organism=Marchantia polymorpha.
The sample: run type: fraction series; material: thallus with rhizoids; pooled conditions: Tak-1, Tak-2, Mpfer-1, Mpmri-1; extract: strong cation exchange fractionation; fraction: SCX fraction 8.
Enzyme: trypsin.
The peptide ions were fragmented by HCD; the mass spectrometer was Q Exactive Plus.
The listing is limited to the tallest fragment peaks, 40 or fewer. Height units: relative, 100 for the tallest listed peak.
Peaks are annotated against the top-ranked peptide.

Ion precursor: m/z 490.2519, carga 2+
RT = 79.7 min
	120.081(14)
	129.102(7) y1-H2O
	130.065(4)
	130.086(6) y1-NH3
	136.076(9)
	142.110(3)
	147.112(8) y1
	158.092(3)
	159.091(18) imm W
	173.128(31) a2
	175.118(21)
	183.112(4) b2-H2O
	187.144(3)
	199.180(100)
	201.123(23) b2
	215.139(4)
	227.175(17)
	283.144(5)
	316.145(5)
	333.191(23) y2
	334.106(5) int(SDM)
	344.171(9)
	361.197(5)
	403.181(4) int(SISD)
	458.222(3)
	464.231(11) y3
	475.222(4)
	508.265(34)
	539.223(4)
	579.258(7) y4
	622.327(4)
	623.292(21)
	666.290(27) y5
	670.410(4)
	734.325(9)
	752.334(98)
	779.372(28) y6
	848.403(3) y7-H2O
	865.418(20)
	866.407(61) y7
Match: ISISDMWK
Confidence: near certain, 99%
PTMs: none; Elemental formula: C44H70N10O13S; Mass error: +4.9 ppm; Share of listed intensity explained: 40%; Bond coverage: 7 of 7